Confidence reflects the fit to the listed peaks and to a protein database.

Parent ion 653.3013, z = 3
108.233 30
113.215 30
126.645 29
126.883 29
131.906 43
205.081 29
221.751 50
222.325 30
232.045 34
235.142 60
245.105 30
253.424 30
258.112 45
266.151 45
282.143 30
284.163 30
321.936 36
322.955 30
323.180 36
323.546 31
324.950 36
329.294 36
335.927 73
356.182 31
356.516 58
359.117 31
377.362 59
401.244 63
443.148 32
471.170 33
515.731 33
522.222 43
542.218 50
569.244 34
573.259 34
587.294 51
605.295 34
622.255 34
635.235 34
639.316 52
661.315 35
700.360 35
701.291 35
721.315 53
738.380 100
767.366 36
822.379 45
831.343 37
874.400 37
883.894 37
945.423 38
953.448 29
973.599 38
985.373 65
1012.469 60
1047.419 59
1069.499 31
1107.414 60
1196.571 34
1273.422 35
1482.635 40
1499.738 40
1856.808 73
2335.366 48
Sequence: TVNDEPTTATDPEEPSVVG, tentative, 60%
Measured neutral mass: 1956.882 Da
Peaks accounted for: 542.218 = b5-NH3, 587.294 = y6, 1012.469 = b10-H2O, 1482.635 = b14-H2O, 1856.808 = y18

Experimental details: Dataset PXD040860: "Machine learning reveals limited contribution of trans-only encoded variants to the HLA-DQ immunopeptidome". Source species: Homo sapiens. The analysis was done without digesting the sample with a protease. The measurements were made on TripleTOF 5600.